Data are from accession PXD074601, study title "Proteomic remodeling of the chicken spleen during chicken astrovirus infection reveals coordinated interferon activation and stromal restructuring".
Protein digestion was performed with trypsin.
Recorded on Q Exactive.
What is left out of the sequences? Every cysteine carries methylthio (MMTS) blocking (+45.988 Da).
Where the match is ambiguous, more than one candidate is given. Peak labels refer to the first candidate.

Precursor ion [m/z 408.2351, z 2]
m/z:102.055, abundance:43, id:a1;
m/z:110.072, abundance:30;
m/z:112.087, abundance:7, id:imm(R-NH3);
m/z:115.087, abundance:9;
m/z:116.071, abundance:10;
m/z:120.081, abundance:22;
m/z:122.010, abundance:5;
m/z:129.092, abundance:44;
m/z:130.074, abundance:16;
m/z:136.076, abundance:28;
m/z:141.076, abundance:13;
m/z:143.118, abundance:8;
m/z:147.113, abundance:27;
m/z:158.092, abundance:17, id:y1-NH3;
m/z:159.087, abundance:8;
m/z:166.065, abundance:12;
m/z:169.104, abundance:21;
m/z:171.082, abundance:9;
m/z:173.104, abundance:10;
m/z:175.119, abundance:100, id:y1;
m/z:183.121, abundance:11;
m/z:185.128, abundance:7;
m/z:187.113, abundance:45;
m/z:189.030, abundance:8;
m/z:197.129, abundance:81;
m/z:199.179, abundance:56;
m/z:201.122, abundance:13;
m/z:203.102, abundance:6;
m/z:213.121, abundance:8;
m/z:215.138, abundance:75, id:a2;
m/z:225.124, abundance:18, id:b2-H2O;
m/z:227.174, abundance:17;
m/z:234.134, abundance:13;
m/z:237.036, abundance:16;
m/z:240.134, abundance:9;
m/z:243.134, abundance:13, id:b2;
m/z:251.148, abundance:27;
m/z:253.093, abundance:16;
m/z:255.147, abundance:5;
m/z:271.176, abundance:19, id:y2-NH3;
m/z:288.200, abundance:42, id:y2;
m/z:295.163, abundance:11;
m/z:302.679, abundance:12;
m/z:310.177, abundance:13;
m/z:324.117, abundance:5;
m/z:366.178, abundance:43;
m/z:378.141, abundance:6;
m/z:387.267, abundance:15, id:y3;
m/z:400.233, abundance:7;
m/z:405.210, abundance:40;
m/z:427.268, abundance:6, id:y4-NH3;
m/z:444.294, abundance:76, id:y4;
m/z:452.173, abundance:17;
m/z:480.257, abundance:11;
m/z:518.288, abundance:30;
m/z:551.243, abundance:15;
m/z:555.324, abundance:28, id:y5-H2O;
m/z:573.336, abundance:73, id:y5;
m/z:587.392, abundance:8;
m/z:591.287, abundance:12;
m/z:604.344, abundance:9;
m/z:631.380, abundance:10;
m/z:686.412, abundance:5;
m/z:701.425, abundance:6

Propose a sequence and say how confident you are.
* ELEGVIR | almost certain
Probably co-isolated: IHDPQLLTER (3+, m/z 407.89): b3 366.178, y3 405.210, b5 591.287, y5 631.380